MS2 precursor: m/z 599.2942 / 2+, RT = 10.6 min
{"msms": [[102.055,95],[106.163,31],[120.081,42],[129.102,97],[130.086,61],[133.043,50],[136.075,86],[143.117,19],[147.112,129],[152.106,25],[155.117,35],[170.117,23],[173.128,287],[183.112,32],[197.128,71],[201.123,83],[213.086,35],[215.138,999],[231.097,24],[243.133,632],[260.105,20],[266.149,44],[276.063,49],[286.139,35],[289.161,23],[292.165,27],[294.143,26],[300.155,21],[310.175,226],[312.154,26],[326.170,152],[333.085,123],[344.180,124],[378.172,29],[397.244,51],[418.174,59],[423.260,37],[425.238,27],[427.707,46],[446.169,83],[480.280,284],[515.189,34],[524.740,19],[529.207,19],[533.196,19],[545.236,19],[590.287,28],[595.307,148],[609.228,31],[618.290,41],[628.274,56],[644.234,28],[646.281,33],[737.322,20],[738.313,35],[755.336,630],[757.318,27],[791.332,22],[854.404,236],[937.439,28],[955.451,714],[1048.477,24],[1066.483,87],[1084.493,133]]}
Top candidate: LETVC(cam)DGLYK
Confidence: very high
Theoretical neutral mass: 1196.5747 Da; Precursor error: -0.7 ppm; Matched intensity: 88%; Neutral mass: 1196.574 Da
Peak identities: 147.11 [y1], 310.18 [y2], 423.26 [y3], 480.28 [y4], 595.31 [y5], 755.34 [y6], 378.17 [y6++], 854.40 [y7], 427.71 [y7++], 955.45 [y8], 1084.49 [y9], 243.13 [b2], 344.18 [b3], 129.10 [y1-H2O], 130.09 [y1-NH3], 292.17 [y2-H2O], 737.32 [y6-H2O], 738.31 [y6-NH3], 937.44 [y8-H2O], 1066.48 [y9-H2O], 326.17 [b3-H2O], 425.24 [b4-H2O], 757.32 [b7-H2O], 215.14 [a2], 590.29 [p-H2O++], 173.13 [internal TV-CO], 183.11 [internal TV-H2O], 201.12 [internal TV], 213.09 [internal ET-H2O], 231.10 [internal ET], 260.11 [internal VC(cam)], 276.06 [internal C(cam)D], 286.14 [internal DGL], 333.09 [internal C(cam)DG], 446.17 [internal C(cam)DGL], 102.06 [immonium E], 133.04 [immonium C(cam)], 136.08 [immonium Y]

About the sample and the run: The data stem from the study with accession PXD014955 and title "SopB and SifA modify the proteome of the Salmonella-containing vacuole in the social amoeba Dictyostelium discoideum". Species listed for the study: Dictyostelium discoideum and Salmonella enterica subsp. enterica serovar Typhimurium str. 14028S. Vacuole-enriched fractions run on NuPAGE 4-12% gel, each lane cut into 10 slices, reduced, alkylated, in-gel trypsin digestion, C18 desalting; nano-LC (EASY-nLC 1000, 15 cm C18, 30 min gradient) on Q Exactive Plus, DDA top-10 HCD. Enzyme: trypsin. Note that fragmentation was by HCD.